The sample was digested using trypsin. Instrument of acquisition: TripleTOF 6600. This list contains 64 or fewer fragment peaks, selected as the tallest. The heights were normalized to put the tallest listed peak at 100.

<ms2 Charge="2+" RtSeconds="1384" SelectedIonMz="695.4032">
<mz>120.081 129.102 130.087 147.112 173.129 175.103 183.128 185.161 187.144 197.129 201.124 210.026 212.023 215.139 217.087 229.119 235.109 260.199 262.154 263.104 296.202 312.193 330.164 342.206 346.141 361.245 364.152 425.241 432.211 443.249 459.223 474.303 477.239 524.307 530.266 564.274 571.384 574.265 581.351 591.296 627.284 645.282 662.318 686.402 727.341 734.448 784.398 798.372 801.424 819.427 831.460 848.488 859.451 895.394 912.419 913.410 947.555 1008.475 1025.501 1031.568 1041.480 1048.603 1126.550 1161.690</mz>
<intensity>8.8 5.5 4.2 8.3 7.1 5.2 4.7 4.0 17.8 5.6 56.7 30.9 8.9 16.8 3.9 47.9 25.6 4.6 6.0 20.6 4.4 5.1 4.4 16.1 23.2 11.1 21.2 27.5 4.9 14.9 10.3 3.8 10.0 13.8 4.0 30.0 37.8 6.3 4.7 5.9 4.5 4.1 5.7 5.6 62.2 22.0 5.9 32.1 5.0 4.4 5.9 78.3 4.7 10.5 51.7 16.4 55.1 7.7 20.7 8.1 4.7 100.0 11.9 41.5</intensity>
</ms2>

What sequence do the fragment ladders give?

Charge 2+ and m/z 695.4032 put the neutral mass of the precursor at 1388.792 Da.

y series from the C-terminal end, starting value H2O + H+ (19.018):
y1 147.112: +128.094 = K
y2 260.199: +113.087 = L/I
y3 361.245: +101.046 = T
y5 571.384: +210.139 = a gap, perhaps L/I + P
y6 734.448: +163.064 = Y
y7 848.488: +114.040 = N
y8 947.555: +99.067 = V
y9 1048.603: +101.048 = T
y10 1161.690: +113.087 = L/I
From the last y ion to the intact peptide (MH+): 228.11 = a gap, perhaps D + L/I, or E + V, or M + P

We read the b series from the N-terminus, starting from a proton (1.007):
b2 229.119: +228.112 = a gap, perhaps D + L/I, or E + V, or M + P
b3 342.206: +113.087 = L/I
b4 443.249: +101.043 = T
b 819.427: +376.178 = a gap, left open

The steps fix [228.112 Da]LTVNY[210.139 Da]TLK, where a mass stands for residues that they leave open. Leu and Ile weigh the same, so both are written L.

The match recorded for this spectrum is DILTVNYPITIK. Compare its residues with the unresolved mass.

228.112: DI, 228.111 by calculation
210.139: PI, 210.137 by calculation
Its calculated mass is 1388.792 Da, and the precursor gives 1388.792.

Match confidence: 99%
Ion assignments: 129.102 y1-H2O; 130.087 y1-NH3; 147.112 y1; 187.144 LT-CO internal; 197.129 LT-H2O internal; 201.124 a2; 215.139 LT internal; 229.119 b2; 260.199 y2; 312.193 PIT internal; 342.206 b3; 361.245 y3; 425.241 b4-H2O; 443.249 b4; 524.307 b5-H2O; 571.384 y5; 581.351 y10^2; 686.402 parent-H2O^2; 734.448 y6; 801.424 b7-H2O; 819.427 b7; 831.460 y7-NH3; 848.488 y7; 947.555 y8; 1031.568 y9-NH3; 1048.603 y9; 1161.690 y10